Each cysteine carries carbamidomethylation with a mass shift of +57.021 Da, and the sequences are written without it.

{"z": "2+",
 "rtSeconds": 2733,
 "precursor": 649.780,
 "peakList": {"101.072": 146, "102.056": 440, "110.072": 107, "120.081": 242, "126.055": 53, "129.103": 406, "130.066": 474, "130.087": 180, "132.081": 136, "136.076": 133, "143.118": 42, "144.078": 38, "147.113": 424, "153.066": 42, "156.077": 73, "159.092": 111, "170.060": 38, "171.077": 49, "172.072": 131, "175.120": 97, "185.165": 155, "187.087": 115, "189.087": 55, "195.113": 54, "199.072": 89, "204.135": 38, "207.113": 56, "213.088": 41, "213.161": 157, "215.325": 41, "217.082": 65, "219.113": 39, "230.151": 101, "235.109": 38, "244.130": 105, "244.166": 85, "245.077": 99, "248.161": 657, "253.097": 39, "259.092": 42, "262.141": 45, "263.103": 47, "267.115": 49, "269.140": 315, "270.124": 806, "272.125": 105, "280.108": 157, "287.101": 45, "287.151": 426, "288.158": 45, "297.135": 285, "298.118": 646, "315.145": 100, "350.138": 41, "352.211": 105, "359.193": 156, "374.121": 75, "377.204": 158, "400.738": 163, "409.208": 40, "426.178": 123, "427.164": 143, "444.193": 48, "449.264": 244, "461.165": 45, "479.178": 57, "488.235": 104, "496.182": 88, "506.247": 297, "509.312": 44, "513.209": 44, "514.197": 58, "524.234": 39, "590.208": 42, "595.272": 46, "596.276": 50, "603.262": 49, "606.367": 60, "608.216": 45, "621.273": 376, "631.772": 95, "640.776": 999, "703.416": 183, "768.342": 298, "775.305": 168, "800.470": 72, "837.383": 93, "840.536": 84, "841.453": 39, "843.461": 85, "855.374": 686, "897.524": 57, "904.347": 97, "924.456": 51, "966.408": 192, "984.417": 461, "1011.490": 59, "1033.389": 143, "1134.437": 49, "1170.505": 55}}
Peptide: QWESFDEETK
Certainty: firm, 99%
Bonds covered: 9 of 9 | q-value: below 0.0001 | Species: Ectocarpus siliculosus | Observed mass: 1297.545 Da | Stretches of unproven order: none
Interpreted peaks: 101.07 -> a1 | 102.06 -> imm E | 120.08 -> imm F | 129.10 -> y1-18 | 130.09 -> y1-17 | 147.11 -> y1 | 159.09 -> imm W | 189.09 -> int ES-28 | 199.07 -> int ES-18 | 207.11 -> int SF-28 | 217.08 -> int ES | 230.15 -> y2-18 | 235.11 -> int SF | 245.08 -> int DE | 248.16 -> y2 | 259.09 -> int EE | 263.10 -> int FD | 287.15 -> a2 | 297.14 -> b2-18 | 298.12 -> b2-17 | 315.15 -> b2 | 350.14 -> int SFD | 359.19 -> y3-18 | 374.12 -> int DEE | 377.20 -> y3 | 426.18 -> b3-18 | 427.16 -> b3-17 | 444.19 -> b3 | 479.18 -> int ESFD | 488.24 -> y4-18 | 506.25 -> y4 | 513.21 -> b4-18 | 514.20 -> b4-17 | 603.26 -> y5-18 | 621.27 -> y5 | 640.78 -> prec-18(2+) | 768.34 -> y6 | 775.31 -> b6-18 | 855.37 -> y7 | 904.35 -> b7-18 | 966.41 -> y8-18 | 984.42 -> y8 | 1033.39 -> b8-18 | 1134.44 -> b9-18 | 1170.51 -> y9

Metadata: Species: Ectocarpus siliculosus. Recorded for this sample: strain: Ec32; material: histones from isolated nuclei; extract: acid-extracted histones, SDS-PAGE gel band, protease digest. Proteolysis: trypsin. The spectra come from Q Exactive HF-X, and fragmentation was by HCD.